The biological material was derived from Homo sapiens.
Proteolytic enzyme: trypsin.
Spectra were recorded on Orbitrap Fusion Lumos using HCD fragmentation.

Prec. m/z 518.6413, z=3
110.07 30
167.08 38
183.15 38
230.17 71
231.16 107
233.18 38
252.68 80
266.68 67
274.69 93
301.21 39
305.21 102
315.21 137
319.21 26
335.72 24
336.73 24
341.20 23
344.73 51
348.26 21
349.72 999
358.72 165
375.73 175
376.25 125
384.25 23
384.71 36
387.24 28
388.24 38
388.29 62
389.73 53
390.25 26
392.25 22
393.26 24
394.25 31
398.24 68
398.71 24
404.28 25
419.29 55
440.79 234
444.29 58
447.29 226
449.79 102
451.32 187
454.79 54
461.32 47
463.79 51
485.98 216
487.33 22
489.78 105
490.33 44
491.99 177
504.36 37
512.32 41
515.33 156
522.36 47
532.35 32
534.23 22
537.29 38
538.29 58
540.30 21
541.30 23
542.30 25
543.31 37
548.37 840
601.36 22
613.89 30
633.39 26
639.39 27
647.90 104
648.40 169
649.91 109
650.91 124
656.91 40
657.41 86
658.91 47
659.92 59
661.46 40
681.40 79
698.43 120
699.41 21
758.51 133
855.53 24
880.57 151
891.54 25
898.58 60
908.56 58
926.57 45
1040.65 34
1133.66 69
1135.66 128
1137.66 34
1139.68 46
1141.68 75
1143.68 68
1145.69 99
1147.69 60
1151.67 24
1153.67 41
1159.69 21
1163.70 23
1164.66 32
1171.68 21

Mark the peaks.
{"b1^2": 231.16, "b2^2": 266.68, "y2^2": 274.69, "intact tag": 305.21, "b3^2": 315.21, "b4-H3PO4^2": 349.72, "b5-H3PO4^2": 398.24, "b4^2": 398.71, "y1": 451.32, "b6-H3PO4^2": 454.79, "b1": 461.32, "precursor-H3PO4^3": 485.98, "a2": 504.36, "b2-NH3": 515.33, "b2": 532.35, "y2": 548.37, "y3": 661.46, "b4-H3PO4": 698.43, "y4": 758.51, "b6-H3PO4": 908.56}

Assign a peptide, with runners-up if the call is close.
(+304.21)-RAPS(+79.97)PLPK(+304.21)
Reliability: confident, 99%